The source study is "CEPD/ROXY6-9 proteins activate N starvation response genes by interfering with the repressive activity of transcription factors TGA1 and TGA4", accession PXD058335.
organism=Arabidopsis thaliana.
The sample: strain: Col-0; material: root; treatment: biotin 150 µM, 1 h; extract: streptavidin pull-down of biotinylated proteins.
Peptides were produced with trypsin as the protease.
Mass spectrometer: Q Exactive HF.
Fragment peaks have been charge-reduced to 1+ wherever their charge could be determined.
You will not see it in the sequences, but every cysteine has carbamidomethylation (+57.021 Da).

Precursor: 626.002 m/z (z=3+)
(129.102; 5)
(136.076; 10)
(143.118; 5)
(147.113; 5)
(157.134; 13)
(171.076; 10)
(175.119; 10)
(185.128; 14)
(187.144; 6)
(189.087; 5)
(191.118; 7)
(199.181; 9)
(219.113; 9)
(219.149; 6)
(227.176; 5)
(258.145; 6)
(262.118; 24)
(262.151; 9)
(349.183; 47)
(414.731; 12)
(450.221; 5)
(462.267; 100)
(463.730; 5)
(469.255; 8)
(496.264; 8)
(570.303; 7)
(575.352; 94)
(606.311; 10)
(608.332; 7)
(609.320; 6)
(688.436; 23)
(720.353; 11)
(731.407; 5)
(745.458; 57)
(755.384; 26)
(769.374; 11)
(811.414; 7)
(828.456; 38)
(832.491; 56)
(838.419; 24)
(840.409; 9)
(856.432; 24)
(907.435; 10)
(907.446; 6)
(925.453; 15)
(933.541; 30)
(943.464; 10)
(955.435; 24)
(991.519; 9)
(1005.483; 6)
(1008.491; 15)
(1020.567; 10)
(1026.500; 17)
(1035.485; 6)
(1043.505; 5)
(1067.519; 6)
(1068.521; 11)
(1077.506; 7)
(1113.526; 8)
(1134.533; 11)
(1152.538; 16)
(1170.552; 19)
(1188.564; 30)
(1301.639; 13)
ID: FALHTGQTSTSGLLISSR (confident, 99%)
Formula: C81H134N24O27
Identified fragments: 462.27: y4; 575.35: y5; 745.46: y7; 832.49: y8; 349.18: y3; 933.54: y9; 1188.56: b12; 755.38: b7; 838.42: b8-H2O; 856.43: b8; 688.44: y6; 1170.55: b12-H2O; 1026.50: b10-H2O; 925.45: b9-H2O; 185.13: internal-AL; 157.13: internal-AL-CO; 1301.64: b13; 175.12: y1; 171.08: internal-TS-H2O; 943.46: b9; 1020.57: y10; 199.18: internal-LL-CO; 262.15: y2; 219.11: b2; 469.26: b4; 1113.53: b11-H2O; 191.12: a2; 570.30: b5; 258.15: internal-SGL; 609.32: b6-H2O; 227.18: internal-LL; 189.09: internal-TS